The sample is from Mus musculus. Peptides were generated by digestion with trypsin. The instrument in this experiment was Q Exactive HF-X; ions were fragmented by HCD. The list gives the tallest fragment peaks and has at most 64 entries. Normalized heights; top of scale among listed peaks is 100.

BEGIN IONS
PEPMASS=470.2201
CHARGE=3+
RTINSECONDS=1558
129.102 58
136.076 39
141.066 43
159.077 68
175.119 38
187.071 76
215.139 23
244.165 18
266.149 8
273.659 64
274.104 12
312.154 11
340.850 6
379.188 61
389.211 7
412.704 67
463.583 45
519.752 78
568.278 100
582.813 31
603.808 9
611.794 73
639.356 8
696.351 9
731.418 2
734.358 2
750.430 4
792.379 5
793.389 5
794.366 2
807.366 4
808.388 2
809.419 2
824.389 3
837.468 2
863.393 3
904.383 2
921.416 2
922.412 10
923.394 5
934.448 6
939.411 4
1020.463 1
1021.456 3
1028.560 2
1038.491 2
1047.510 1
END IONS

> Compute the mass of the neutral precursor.
1407.638 Da, obtained as 3 × (m/z − 1.00728).

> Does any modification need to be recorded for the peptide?
No modifications to list.

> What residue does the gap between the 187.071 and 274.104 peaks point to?
The spacing comes out at 87.033. That corresponds to serine (S), residue mass 87.032.

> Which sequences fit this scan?
GESPVDYDGGRTR (99%)

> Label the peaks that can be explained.
  136.076 Y immonium
  159.077 a2
  175.119 y1
  187.071 b2
  273.659 y5 2+
  274.104 b3
  312.154 int. PVD
  379.188 y10 3+
  412.704 y7 2+
  519.752 y9 2+
  568.278 y10 2+
  611.794 y11 2+
  807.366 y7-NH3
  921.416 y8-H2O
  1038.491 y9